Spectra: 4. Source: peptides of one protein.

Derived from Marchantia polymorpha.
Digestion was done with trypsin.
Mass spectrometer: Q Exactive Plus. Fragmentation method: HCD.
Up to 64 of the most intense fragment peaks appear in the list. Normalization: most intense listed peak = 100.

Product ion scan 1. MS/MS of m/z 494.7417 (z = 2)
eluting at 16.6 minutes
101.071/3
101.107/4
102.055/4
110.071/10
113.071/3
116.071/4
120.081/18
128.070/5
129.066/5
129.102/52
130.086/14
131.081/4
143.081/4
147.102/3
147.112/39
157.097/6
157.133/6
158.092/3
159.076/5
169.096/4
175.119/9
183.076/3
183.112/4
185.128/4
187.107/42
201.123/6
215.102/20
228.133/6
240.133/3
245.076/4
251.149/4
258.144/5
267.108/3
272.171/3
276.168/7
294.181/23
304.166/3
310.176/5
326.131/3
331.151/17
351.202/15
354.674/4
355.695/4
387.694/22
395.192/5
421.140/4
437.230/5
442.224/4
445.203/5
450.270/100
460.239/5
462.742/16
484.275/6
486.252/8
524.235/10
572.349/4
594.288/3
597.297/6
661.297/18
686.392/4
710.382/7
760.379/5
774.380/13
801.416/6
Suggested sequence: DVLHEM[Oxidation]TK
Reliability: 99%
Assigned peaks: 129.102 y(1)-18; 187.107 a(2); 147.112 y(1); 387.694 y(6)^2; 215.102 b(2); 661.297 y(5); 331.151 y(5)^2; 462.742 prec-64^2; 130.086 y(1)-17; 774.380 y(6); 524.235 y(4); 110.071 H immonium; 710.382 y(6)-64; 597.297 y(5)-64; 437.230 y(7)^2; 395.192 y(3); 460.239 y(4)-64; 310.176 b(3)-18; 355.695 y(6)-64^2; 102.055 E immonium; 101.107 K immonium; 594.288 b(5)

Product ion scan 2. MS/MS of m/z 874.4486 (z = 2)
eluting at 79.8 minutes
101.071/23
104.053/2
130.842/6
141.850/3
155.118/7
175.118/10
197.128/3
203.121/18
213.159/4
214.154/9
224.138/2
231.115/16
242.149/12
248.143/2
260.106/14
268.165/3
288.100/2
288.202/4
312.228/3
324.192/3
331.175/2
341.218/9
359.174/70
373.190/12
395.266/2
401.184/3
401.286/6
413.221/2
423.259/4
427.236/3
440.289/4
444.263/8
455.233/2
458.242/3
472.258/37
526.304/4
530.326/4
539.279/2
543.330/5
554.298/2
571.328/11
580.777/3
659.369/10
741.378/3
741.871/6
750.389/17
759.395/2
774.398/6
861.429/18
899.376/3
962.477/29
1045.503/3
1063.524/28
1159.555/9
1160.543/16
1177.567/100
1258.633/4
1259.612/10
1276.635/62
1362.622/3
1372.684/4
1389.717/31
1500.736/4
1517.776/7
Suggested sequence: VMQLVNTTSDEELLR
Reliability: 99%
Assigned peaks: 1177.567 y(10); 359.174 b(3); 1276.635 y(11); 472.258 b(4); 1389.717 y(12); 962.477 y(8); 1063.524 y(9); 101.071 Q immonium; 203.121 a(2); 861.429 y(7); 750.389 y(13)-18^2; 1160.543 y(10)-17; 231.115 b(2); 260.106 int MQ; 242.149 int QL; 373.190 int MQL; 571.328 b(5); 659.369 y(5); 175.118 y(1); 1259.612 y(11)-17; 341.218 int QLV; 1159.555 y(10)-18; 214.154 int QL-28; 444.263 a(4); 1517.776 y(13); 401.286 y(3); 774.398 y(6); 543.330 a(5); 1258.633 y(11)-18; 288.202 y(2); 530.326 y(4); 213.159 int LV; 1372.684 y(12)-17; 580.777 y(10)-17^2; 455.233 b(4)-17; 104.053 M immonium; 759.395 y(13)^2; 554.298 b(5)-17; 331.175 a(3)

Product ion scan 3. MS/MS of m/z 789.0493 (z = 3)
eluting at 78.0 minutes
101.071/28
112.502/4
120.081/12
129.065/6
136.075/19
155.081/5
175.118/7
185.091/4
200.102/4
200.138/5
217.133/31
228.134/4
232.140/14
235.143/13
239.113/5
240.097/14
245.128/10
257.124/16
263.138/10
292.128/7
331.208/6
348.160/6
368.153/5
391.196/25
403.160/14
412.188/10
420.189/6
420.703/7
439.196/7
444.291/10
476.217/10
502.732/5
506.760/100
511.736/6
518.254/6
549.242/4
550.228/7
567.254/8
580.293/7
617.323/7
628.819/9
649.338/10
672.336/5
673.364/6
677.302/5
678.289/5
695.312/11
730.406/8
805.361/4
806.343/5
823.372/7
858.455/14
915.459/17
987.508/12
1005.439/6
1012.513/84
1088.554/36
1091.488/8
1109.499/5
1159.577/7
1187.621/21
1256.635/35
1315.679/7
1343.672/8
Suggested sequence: QQYFQQQASPFPGGQNDLVGR
Reliability: 99%
Assigned peaks: 506.760 y(10)^2; 1012.513 y(10); 1256.635 y(12); 217.133 int PF-28; 101.071 a(1); 136.075 Y immonium; 915.459 y(9); 257.124 b(2); 232.140 y(2); 240.097 b(2)-17; 403.160 b(3)-17; 120.081 F immonium; 695.312 b(5); 444.291 y(4); 245.128 int PF; 628.819 y(12)^2; 1343.672 y(13); 1091.488 b(9)-18; 567.254 b(4); 550.228 b(4)-17; 580.293 y(11)^2; 175.118 y(1); 1159.577 y(11); 823.372 b(6); 292.128 int QY; 439.196 int QYF; 331.208 y(3); 420.189 b(3); 1005.439 b(8)-17; 673.364 y(6); 677.302 b(5)-18; 806.343 b(6)-17; 678.289 b(5)-17; 1109.499 b(9); 155.081 int PG; 672.336 y(13)^2; 239.113 b(2)-18; 549.242 b(4)-18; 805.361 b(6)-18; 200.102 int QA; 185.091 int SP
Probably co-isolated: VYQVTEQLVDEVR (2+, m/z 789.41): 263.138 b(2); 391.196 b(3); 518.254 y(4); 617.323 y(5); 730.406 y(6); 987.508 y(8); 1088.554 y(9); 1187.621 y(10); 1315.679 y(11)

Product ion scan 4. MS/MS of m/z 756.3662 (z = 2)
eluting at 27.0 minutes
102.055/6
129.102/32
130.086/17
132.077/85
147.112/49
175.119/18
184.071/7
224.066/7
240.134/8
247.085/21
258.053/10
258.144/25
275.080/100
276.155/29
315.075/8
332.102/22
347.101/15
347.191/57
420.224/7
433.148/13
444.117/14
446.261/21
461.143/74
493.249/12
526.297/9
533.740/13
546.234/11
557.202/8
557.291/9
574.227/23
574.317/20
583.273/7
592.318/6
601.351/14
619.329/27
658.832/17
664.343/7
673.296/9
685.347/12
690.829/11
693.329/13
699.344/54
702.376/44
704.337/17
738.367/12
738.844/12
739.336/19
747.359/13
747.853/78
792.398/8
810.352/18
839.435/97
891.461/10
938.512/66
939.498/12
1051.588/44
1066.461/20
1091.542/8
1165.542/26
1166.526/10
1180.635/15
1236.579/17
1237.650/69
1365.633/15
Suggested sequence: NC[Carbamidomethyl]GEIVHQQVAEK
Reliability: 99%
Assigned peaks: 275.080 b(2); 839.435 y(7); 747.853 prec-17^2; 461.143 b(4); 1237.650 y(11); 938.512 y(8); 347.191 y(3); 699.344 y(12)^2; 147.112 y(1); 702.376 y(6); 1051.588 y(9); 129.102 y(1)-18; 276.155 y(2); 619.329 y(11)^2; 1165.542 b(10); 258.144 y(2)-18; 574.227 b(5); 332.102 b(3); 247.085 a(2); 446.261 y(4); 1066.461 b(9); 574.317 y(5); 810.352 b(7); 130.086 y(1)-17; 1236.579 b(11); 347.101 int C[Carbamidomethyl]GE; 1180.635 y(10); 444.117 b(4)-17; 433.148 a(4); 747.359 prec-18^2; 533.740 b(9)^2; 493.249 int VHQQ; 685.347 y(6)-17; 546.234 a(5); 690.829 y(12)-17^2; 258.053 b(2)-17; 526.297 y(9)^2; 673.296 b(6); 557.291 y(5)-17; 557.202 b(5)-17; 315.075 b(3)-17; 583.273 b(10)^2; 420.224 y(7)^2; 102.055 E immonium

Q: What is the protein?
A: VHS domain-containing protein (AXG93_1276s1050, A0A176WGY4).

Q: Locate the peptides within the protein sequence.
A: NCGEIVHQQVAEK (70-82), DVLHEMTK (83-90), VMQLVNTTSDEELLR (240-254), QQYFQQQASPFPGGQNDLVGR (576-596).

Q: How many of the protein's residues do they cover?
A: 57 out of 668 residues (9%).